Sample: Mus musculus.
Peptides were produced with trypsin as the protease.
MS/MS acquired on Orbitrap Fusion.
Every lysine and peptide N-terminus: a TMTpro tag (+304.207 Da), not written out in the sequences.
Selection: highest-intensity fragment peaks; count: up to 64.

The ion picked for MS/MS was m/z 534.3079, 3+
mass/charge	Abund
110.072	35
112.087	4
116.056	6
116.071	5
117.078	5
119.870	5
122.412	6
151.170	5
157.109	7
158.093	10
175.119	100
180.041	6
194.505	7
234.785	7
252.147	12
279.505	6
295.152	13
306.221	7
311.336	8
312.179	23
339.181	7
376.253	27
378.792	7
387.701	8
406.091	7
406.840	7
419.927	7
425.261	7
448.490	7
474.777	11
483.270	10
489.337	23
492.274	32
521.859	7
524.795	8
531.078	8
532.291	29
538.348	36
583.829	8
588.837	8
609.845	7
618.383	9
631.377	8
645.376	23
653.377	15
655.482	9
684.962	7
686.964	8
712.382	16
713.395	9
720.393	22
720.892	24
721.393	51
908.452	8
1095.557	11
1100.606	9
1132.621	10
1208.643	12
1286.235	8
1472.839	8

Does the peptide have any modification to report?
Modifications to report: none.

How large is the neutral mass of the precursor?
M = (m/z − 1.00728) × 3 = 1599.902 Da.

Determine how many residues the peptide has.
Residue count: 11.

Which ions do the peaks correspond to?
imm. H: 110.072
imm. R-NH3: 112.087
y1-H2O: 157.109
y1-NH3: 158.093
y1: 175.119
y2-NH3: 295.152
y2: 312.179
b1: 376.253
y3: 425.261
b6^2+: 474.777
y8-H2O^2+: 483.270
b2: 489.337
y8^2+: 492.274
b7^2+: 532.291
y4: 538.348
b8^2+: 588.837
b3: 618.383
b9^2+: 645.376
y5: 653.377
y9-NH3: 1095.557
y10-NH3: 1208.643

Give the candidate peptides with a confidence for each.
AIESSRDLLHR
Assignment confidence: 99%